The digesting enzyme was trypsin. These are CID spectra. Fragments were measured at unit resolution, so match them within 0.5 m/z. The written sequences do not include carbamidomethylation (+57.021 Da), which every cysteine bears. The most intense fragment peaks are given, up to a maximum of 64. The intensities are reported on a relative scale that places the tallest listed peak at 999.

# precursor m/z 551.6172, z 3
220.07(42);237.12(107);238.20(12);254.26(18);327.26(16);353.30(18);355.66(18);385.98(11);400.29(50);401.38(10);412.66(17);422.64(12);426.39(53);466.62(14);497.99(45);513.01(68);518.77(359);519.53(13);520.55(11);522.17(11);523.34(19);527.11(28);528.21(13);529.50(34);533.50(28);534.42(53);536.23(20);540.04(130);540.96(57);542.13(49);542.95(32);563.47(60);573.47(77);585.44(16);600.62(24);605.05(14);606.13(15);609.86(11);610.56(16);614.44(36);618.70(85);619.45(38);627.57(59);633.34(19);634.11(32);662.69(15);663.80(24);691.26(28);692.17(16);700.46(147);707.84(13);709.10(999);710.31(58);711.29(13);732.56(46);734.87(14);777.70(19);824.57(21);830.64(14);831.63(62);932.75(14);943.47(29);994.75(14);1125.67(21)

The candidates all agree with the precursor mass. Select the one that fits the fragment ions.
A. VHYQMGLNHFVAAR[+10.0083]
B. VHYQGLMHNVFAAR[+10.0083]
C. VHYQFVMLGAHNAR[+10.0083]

Final answer: A, VHYQMGLNHFVAAR[+10.0083]. Matching the b and y ions to the spectrum gives 22 for A, 17 for B and 11 for C.

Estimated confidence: 99%
Ions assigned:
237.12,b2
400.29,b3
401.38,b3+i
426.39,y4
497.99,y9^2
518.77,y13^3
563.47,y10^2
573.47,y5
614.44,b10^2
618.70,y11-H2O^2 or y11-NH3^2
627.57,y11^2
709.10,y12^2
824.57,y7
943.47,b8
1125.67,y10